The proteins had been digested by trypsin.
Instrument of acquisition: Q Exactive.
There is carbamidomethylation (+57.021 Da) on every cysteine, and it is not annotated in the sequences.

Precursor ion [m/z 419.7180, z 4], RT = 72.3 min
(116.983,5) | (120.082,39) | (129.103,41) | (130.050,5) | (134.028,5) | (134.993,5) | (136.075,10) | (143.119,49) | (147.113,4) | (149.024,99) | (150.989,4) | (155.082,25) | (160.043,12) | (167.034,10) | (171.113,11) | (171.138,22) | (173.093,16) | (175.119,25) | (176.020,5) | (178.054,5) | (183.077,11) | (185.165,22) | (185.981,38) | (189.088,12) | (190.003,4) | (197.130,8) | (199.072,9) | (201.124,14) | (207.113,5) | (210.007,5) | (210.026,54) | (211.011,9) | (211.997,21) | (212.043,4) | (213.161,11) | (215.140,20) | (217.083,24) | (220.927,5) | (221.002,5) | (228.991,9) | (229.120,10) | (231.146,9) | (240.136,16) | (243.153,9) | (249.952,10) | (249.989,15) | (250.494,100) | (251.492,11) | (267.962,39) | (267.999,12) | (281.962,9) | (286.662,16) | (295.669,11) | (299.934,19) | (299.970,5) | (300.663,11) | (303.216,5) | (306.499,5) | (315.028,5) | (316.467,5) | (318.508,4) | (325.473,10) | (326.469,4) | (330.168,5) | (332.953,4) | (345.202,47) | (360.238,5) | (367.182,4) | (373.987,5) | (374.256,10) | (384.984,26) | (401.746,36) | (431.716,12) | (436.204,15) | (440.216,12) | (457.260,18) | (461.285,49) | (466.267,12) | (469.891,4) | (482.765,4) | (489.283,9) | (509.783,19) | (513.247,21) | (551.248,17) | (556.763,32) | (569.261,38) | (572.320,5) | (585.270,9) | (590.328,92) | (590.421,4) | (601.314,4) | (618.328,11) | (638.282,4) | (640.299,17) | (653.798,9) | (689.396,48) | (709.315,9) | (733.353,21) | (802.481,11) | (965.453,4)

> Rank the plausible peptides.
EAEKEASEIVESAKR
Confidence: 99%

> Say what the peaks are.
173.093 -> a2, 175.119 -> y1, 183.077 -> b2-H2O, 231.146 -> y4++, 286.662 -> y5-H2O++, 295.669 -> y5++, 303.216 -> y2, 330.168 -> internal SEI, 345.202 -> y6++, 374.256 -> y3, 401.746 -> y7++, 440.216 -> b4-H2O, 457.260 -> y8-H2O++, 461.285 -> y4, 466.267 -> y8++, 509.783 -> y9++, 569.261 -> b5-H2O, 572.320 -> y5-H2O, 590.328 -> y5, 601.314 -> y11-NH3++, 640.299 -> b6-H2O, 689.396 -> y6, 802.481 -> y7

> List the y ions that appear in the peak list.
y1, y2, y3, y4, y5, y6, y7, y8 and y9.